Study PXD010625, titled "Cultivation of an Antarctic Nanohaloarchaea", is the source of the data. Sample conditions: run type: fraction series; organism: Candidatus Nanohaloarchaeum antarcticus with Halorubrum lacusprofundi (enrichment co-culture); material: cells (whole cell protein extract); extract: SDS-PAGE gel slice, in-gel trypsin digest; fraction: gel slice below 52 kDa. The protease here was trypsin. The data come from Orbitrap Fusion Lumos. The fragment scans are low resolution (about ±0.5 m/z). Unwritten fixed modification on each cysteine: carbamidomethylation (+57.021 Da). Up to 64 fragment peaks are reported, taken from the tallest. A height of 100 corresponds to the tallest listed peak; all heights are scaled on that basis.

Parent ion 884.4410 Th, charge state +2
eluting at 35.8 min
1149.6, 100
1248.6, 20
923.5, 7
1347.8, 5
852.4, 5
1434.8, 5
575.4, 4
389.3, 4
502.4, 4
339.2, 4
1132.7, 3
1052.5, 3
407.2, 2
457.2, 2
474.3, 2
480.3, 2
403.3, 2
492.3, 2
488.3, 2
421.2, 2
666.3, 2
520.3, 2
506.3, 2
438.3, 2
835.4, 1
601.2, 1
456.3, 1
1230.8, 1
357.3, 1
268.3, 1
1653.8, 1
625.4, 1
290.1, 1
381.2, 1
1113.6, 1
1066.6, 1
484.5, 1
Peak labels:
- 480.3: y4
- 666.3: y6
- 852.4: y7
- 923.5: y8
- 1052.5: y9
- 1149.6: y10
- 575.4: y10^2
- 1248.6: y11
- 1347.8: y12
- 1434.8: y13
- 421.2: b4
- 520.3: b5
- 1132.7: y10-NH3
- 403.3: b4-H2O
- 502.4: b5-H2O
Peptide call: IGYSVVPEAWGEAYAR (99%)
Molecular formula: C82H118N20O24; Error: +2.6 ppm; Explained intensity: 82%; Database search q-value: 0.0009